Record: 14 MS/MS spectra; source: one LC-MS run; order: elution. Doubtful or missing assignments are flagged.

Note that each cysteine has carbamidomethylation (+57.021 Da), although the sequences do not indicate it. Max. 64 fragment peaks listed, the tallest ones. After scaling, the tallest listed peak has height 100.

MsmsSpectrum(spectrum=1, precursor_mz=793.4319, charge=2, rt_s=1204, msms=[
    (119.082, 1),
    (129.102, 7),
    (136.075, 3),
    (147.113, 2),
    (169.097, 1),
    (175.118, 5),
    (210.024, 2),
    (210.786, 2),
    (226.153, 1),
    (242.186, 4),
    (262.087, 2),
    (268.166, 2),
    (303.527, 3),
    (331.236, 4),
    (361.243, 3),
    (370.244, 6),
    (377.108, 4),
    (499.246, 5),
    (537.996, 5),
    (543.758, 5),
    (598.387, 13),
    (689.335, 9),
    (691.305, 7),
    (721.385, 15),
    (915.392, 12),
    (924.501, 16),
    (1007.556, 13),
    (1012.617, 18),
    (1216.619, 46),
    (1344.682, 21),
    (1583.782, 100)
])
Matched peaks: 147.113 y1 +K, 331.236 y3 +AL, 598.387 y6 +PAV, 924.501 y10, 1216.619 y12 +YE, 1344.682 y13 +Q, 242.186 b2 +LK, 370.244 b3 +Q, 129.102 y1-H2O, 268.166 int. PAV, 136.075 imm. Y
Candidates, best first:
#1 LKQYEAD[-18.0106]SAPAVALK (prob. 30%)
#2 LKQYEADS[-18.0106]APAVALK (prob. 10%)
#3 none of these (prob. 60%)

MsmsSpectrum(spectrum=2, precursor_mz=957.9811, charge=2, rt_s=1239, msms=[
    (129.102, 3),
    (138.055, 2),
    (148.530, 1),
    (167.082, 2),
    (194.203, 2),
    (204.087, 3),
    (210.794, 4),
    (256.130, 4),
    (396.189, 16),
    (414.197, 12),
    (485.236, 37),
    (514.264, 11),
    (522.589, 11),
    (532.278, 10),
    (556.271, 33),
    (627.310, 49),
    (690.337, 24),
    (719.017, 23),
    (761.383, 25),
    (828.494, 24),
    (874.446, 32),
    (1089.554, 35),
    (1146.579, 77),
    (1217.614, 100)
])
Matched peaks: 532.278 y5, 690.337 y7 +SA, 761.383 y8 +A, 1089.554 y11 +SQL, 1146.579 y12 +G, 1217.614 y13 +A, 256.130 b3 +[+42.0106]-AAA, 414.197 b5 +TG, 485.236 b6 +A, 556.271 b7 +A, 627.310 b8 +A, 129.102 y1-H2O, 514.264 y5-H2O, 167.082 b2-H2O, 396.189 b5-H2O
Candidates, best first:
#1 [+42.0106]-AAATGAAAAAGSQLASAQEAGK (prob. 90%)
Elemental formula: C78H131N25O31
Theoretical neutral mass: 1913.9443 Da
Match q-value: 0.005
Protein's organism: Chlamydomonas reinhardtii
Order not fixed by the main ion series: A1-A3, T4-G5, S12-L14, S16-A17, Q18-K22

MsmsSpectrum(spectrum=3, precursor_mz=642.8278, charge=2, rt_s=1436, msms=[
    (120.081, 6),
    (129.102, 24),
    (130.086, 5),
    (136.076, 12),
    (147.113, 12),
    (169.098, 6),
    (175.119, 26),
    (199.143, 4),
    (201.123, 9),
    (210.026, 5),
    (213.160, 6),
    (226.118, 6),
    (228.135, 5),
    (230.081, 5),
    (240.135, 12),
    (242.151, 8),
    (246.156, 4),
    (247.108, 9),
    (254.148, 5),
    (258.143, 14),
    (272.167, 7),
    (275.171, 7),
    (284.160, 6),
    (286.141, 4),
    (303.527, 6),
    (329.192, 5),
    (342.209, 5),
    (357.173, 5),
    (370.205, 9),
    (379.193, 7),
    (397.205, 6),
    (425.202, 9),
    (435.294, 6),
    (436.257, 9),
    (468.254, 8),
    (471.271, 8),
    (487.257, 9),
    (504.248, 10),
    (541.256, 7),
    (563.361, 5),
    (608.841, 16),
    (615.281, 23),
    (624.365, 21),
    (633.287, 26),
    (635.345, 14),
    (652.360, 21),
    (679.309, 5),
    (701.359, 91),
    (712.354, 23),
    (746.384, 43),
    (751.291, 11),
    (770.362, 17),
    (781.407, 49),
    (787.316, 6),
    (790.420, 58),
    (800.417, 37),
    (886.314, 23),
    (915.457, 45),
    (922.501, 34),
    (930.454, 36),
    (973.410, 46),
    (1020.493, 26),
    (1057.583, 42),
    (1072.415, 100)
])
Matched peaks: 147.113 y1 +K, 275.171 y2 +Q, 652.360 y5 +YTI, 781.407 y6 +E, 247.108 b2 +[+27.9949]-FA, 504.248 b4 +EK, 633.287 b5 +E, 129.102 y1-H2O, 130.086 y1-NH3, 258.143 y2-NH3, 635.345 y5-NH3, 615.281 b5-H2O, 120.081 imm. F, 136.076 imm. Y
Candidates, best first:
#1 [+27.9949]-FAEKEYTIQK (prob. 85%)
#2 none of these (prob. 15%)
Elemental formula: C59H89N13O19
Theoretical neutral mass: 1283.6398 Da
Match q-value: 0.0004
Protein's organism: Chlamydomonas reinhardtii
Order not fixed by the main ion series: F1-A2, E3-K4, Y6-I8

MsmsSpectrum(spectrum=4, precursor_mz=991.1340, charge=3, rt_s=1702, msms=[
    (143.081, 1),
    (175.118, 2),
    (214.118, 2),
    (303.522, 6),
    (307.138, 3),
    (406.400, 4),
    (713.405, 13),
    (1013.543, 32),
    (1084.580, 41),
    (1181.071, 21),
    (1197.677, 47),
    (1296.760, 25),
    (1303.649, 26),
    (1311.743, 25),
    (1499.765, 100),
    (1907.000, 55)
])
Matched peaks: 713.405 y8, 1013.543 y12, 1084.580 y13 +A, 1197.677 y14 +L, 1907.000 y23, 143.081 b2 +AA, 214.118 b3 +A
Candidates, best first:
#1 AAACTACGDDAPAAAGDGAVLAGTAAAAGGGRPK selected as M+1 (prob. 60%)
#2 none of these (prob. 40%)

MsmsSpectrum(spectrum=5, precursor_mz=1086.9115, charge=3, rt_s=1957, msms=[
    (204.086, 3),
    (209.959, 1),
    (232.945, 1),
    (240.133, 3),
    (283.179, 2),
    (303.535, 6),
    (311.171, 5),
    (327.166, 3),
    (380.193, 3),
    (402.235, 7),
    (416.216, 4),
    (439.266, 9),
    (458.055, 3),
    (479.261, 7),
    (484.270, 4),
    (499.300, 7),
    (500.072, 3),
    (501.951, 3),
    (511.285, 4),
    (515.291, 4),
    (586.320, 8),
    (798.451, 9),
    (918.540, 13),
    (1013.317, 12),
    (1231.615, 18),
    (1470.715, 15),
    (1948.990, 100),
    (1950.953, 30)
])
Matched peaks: 402.235 y4, 1231.615 y13, 1470.715 y16 +PAA, 1948.990 y22, 416.216 b5, 586.320 b7 +LG, 327.166 b4-H2O, 511.285 b6-H2O, 240.133 int. APA, 311.171 int. APAA, 439.266 int. PAAAK, 479.261 int. PPAAAA
Candidates, best first:
#1 AATTALGITAPAAAKPPAAAAPAAGPTPTSAM[+15.9949]APASK selected as M+1 (prob. 60%)
#2 none of these (prob. 40%)

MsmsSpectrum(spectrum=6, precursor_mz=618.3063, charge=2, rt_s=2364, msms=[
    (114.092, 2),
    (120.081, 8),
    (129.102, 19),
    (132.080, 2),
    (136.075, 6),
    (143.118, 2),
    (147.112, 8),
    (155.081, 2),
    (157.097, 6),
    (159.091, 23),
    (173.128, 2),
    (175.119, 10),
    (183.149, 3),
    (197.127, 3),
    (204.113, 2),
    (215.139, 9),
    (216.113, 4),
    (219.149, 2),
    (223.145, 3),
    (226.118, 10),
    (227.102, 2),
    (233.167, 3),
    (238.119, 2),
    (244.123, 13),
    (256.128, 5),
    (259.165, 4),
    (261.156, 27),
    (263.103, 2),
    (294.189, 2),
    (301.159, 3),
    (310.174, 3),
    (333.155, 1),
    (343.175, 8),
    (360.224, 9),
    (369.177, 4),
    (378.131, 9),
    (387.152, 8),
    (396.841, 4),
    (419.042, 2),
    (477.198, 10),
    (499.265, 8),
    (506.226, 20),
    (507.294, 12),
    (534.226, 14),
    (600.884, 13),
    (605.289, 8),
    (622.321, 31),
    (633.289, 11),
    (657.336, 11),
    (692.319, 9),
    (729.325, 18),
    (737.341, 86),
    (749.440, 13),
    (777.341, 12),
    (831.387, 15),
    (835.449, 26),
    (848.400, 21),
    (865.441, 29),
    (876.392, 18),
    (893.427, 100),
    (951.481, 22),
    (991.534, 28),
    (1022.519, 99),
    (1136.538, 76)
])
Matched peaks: 147.112 y1 +K, 261.156 y2 +N, 360.224 y3 +V, 507.294 y4 +F, 622.321 y5 +D, 737.341 y6 +D, 369.177 y6 2+, 893.427 y7 +K[+27.9949], 1136.538 y9 +GW, 157.097 b2 +VG, 343.175 b3 +W, 499.265 b4 +K[+27.9949], 729.325 b6 +DD, 876.392 b7 +F, 605.289 y5-NH3, 129.102 a2, 263.103 int. DF, 378.131 int. DDF, 387.152 int. K[+27.9949]DD, 477.198 int. DDFV, 120.081 imm. F, 159.091 imm. W
Candidates, best first:
#1 VGWK[+27.9949]DDFVNK (prob. 90%)
Elemental formula: C57H82N14O17
Theoretical neutral mass: 1234.5982 Da
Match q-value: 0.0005
Order not fixed by the main ion series: none

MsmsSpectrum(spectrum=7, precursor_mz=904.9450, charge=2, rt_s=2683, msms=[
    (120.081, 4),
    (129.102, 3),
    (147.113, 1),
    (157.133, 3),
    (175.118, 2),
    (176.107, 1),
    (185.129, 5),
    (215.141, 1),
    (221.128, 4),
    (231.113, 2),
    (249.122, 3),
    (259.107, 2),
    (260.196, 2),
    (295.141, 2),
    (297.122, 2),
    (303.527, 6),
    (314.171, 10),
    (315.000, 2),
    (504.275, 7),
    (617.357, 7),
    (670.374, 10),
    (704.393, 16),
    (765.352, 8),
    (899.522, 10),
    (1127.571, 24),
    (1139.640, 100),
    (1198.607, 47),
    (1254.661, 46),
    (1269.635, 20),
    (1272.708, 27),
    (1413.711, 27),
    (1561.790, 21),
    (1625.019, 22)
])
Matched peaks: 147.113 y1 +K, 504.275 y5, 617.357 y6 +L, 704.393 y7 +S, 1127.571 y12, 1198.607 y13 +A, 1269.635 y14 +A, 1413.711 y16 +GS, 249.122 b2 +FT, 129.102 y1-H2O, 231.113 b2-H2O, 221.128 a2, 120.081 imm. F
Candidates, best first:
#1 FTFGSAAD[-18.0106]GPTASLGSNVK (prob. 70%)
#2 FTFGSAADGPT[-18.0106]ASLGSNVK (prob. 15%)
#3 none of these (prob. 15%)
Protein's organism: Chlamydomonas reinhardtii

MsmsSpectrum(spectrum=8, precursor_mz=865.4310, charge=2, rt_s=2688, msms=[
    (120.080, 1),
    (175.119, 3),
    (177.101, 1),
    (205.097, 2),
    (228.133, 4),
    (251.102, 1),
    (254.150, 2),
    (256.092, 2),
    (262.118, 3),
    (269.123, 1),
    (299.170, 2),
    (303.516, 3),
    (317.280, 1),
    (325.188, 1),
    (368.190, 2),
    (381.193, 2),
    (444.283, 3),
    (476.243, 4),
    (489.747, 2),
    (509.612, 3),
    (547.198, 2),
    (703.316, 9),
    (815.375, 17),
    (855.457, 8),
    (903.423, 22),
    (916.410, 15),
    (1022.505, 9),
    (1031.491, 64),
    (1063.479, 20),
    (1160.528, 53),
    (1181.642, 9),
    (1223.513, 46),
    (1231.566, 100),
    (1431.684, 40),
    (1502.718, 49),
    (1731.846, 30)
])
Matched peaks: 175.119 y1 +R, 703.316 y6, 903.423 y8 +SL, 1031.491 y10 +GA, 1160.528 y11 +E, 1231.566 y12 +A, 1431.684 y14 +SL, 1502.718 y15 +A, 228.133 b2 +VQ, 299.170 b3 +A, 368.190 b4-H2O, 256.092 int. SD[-18.0106]A
Candidates, best first:
#1 VQASLAEGASLSD[-18.0106]AWSR (prob. 55%)
#2 VQASLAEGASLSDAWS[-18.0106]R (prob. 15%)
#3 VQASLAEGASLS[-18.0106]DAWSR (prob. 15%)
Protein's organism: Chlamydomonas reinhardtii

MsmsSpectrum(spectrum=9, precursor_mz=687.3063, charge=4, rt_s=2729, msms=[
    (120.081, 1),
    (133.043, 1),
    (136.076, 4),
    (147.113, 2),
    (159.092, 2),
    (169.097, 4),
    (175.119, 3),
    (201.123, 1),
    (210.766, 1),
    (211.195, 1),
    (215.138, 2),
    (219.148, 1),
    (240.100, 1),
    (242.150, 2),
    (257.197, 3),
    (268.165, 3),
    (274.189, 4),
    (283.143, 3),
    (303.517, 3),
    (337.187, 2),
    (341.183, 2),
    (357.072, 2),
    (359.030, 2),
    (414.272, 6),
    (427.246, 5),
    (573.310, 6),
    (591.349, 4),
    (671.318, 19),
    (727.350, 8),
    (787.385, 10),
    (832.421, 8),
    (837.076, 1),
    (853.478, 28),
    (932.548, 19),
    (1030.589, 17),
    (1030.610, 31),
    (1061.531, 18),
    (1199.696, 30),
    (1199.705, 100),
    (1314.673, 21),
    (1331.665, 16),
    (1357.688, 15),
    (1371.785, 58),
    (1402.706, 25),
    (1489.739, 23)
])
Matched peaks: 175.119 y1 +R, 274.189 y2 +V, 1030.589 y8, 573.310 y9 2+ +D, 1331.665 y11 +AD, 1402.706 y12 +A, 1489.739 y13 +S, 671.318 b6, 268.165 int. GPL, 120.081 imm. F, 133.043 imm. C(cam), 136.076 imm. Y
Candidates, best first:
#1 KCDGPLCYDM[+15.9949]SAADDFLNRPEVR selected as M+1 (prob. 75%)
#2 none of these (prob. 25%)

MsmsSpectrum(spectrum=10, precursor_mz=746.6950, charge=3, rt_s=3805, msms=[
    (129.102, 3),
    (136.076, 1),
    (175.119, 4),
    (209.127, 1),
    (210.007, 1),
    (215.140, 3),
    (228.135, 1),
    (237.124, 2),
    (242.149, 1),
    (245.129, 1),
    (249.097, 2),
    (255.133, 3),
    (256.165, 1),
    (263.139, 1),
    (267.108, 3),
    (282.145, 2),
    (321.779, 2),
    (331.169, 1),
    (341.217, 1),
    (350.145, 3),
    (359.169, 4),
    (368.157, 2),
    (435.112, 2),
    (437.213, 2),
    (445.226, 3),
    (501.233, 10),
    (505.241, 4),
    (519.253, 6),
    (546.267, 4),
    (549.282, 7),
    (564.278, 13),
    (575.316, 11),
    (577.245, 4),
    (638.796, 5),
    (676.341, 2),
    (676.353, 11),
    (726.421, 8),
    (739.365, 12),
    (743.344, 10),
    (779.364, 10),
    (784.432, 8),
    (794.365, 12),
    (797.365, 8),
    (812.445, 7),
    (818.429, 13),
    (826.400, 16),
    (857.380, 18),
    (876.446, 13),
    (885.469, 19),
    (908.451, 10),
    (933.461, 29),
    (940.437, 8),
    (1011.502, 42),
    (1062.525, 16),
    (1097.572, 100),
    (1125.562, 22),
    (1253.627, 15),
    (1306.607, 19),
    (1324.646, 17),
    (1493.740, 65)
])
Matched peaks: 175.119 y1 +R, 784.432 y6, 885.469 y7 +T, 1097.572 y9 +PD, 549.282 y9 2+, 267.108 b2 +EH, 368.157 b3 +T, 564.278 b5 +PV, 331.169 b6 2+ +P, 249.097 b2-H2O, 350.145 b3-H2O, 546.267 b5-H2O, 359.169 int. PFN, 577.245 int. PFNAM[+15.9949], 136.076 imm. Y
Candidates, best first:
#1 EHTPVPFNAM[+15.9949]PDTYSFLVR selected as M+1 (prob. 90%)
Elemental formula: C102H149N25O30S
Theoretical neutral mass: 2236.0623 Da
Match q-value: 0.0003
Protein's organism: Chlamydomonas reinhardtii
Order not fixed by the main ion series: E1-H2, P4-V5, F7-M10, P11-D12, Y14-V18

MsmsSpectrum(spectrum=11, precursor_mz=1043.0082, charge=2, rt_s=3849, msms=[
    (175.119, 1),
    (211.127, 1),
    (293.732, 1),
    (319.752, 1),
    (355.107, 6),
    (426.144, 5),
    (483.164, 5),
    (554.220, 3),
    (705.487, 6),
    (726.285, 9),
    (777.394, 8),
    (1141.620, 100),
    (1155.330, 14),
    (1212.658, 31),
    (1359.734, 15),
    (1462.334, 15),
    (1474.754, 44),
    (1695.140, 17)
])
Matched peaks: 175.119 y1 +R, 1141.620 y10, 1212.658 y11 +A, 1359.734 y12 +F, 1474.754 y13 +D, 355.107 b3 +CPN[-17.0265], 426.144 b4 +A, 483.164 b5 +G, 726.285 b7 +KD
Candidates, best first:
#1 CPN[-17.0265]AGKDFAPEEISAQVLR (prob. 40%)
#2 none of these (prob. 60%)

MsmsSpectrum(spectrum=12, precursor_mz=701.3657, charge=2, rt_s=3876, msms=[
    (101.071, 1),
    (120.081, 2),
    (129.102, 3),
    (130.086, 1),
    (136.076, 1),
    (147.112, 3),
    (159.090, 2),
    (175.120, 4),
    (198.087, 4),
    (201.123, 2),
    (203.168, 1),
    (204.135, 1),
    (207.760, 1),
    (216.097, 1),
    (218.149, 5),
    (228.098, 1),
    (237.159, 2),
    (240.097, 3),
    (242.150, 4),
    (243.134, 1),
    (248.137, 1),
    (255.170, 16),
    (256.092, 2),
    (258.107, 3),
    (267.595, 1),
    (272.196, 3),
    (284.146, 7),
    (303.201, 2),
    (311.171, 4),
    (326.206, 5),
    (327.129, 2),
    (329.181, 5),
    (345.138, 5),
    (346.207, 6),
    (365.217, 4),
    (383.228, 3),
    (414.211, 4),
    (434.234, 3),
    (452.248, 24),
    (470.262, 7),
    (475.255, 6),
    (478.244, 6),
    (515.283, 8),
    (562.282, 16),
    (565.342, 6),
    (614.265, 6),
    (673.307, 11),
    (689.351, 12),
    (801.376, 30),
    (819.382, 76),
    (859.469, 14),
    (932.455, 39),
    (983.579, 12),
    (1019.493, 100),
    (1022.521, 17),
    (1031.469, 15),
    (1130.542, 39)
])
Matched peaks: 147.112 y1 +K, 218.149 y2 +A, 346.207 y3 +Q, 475.255 y4 +E, 562.282 y5 +S, 819.382 y7 +EQ, 932.455 y8 +I, 1019.493 y9 +S, 255.170 b2 +[+27.9949]-IL, 383.228 b3 +Q, 470.262 b4 +S, 129.102 y1-H2O, 130.086 y1-NH3, 201.123 y2-NH3, 329.181 y3-NH3, 673.307 y6-NH3, 801.376 y7-H2O, 1130.542 y10-NH3, 237.159 b2-H2O, 365.217 b3-H2O, 452.248 b4-H2O, 198.087 int. QS-H2O, 216.097 int. QS, 240.097 int. EQ-H2O, 242.150 int. LQ, 243.134 int. IE, 258.107 int. EQ, 327.129 int. EQS-H2O, 345.138 int. EQS, 101.071 imm. Q
Candidates, best first:
#1 [+27.9949]-ILQSIEQSEQAK (prob. 90%)
Elemental formula: C59H100N16O23
Theoretical neutral mass: 1400.7147 Da
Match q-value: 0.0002
Protein's organism: Chlamydomonas reinhardtii
Order not fixed by the main ion series: I1-L2, E6-Q7

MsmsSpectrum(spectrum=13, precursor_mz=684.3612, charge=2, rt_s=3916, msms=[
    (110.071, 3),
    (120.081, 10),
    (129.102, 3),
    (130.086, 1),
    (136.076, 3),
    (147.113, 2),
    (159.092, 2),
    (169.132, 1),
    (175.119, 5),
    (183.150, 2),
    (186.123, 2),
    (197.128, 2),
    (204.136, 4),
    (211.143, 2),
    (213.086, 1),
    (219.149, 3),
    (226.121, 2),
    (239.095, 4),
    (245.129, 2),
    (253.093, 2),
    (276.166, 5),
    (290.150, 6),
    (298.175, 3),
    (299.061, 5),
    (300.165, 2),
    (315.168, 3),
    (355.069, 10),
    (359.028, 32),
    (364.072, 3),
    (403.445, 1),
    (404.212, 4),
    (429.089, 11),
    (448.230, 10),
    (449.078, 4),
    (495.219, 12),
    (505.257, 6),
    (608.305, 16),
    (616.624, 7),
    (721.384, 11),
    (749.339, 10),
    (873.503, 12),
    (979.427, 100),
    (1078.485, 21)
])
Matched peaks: 147.113 y1 +K, 204.136 y2 +G, 404.212 y4 +AE, 505.257 y5 +T, 873.503 y9, 495.219 b4, 608.305 b5 +L, 721.384 b6 +L, 129.102 y1-H2O, 130.086 y1-NH3, 186.123 y2-H2O, 315.168 y3-H2O, 110.071 imm. H
Candidates, best first:
#1 [+27.9949]-TLHDLLAATAEGK (prob. 80%)
#2 none of these (prob. 20%)

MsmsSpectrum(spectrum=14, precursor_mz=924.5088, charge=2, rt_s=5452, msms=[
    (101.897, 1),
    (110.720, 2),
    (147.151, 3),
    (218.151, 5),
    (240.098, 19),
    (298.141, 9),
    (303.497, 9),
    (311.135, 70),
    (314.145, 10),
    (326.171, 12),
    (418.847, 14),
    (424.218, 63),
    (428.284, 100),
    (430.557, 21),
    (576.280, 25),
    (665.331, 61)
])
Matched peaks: 218.151 y2 +AK, 428.284 y4 +PL, 240.098 b2 +[+27.9949]-NP, 311.135 b3 +A, 424.218 b4 +L, 665.331 b7-H2O, 298.141 int. APE, 326.171 int. PEV
Candidates, best first:
#1 [+27.9949]-NPALSTALEVAPEVPLAK (prob. 40%)
#2 none of these (prob. 60%)

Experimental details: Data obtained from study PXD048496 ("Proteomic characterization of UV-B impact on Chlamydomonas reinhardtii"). Sample species: Chlamydomonas reinhardtii. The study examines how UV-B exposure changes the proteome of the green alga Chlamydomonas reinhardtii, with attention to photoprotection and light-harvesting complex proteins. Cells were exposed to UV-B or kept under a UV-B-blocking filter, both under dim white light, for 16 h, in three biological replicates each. Sample details: material: cells, membrane-enriched pellet; treatment: control (UV-B blocked); time: 16 h; medium: High Salt Medium. Proteins were digested with trypsin. Instrument for these spectra: Q Exactive HF.